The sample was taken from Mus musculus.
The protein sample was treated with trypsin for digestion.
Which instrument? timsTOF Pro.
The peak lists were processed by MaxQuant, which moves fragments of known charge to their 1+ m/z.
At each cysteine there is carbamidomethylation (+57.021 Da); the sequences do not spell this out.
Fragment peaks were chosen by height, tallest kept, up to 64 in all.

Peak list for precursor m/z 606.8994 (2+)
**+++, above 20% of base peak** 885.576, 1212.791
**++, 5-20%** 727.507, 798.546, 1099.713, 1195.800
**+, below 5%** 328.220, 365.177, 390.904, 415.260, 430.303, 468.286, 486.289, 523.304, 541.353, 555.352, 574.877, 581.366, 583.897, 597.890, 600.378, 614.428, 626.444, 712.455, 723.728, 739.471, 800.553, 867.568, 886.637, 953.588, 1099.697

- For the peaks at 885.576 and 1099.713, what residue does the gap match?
  The gap amounts to 214.137; the matching residue is lysine (K) with hydroxyisobutyrylation at residue mass 214.132.

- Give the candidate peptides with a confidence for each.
  LK(hib)SALLALGLK
Posterior probability: 0.90

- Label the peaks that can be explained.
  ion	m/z
b2	328.220
b3	415.260
y4	430.303
b4-H2O	468.286
b4	486.289
y10-H2O^2	541.353
b5-H2O	581.366
precursor-H2O^2	597.890
y6	614.428
b6	712.455
y7	727.507
y8	798.546
y9-H2O	867.568
y9	885.576
b9	953.588
y10	1099.713
precursor	1212.791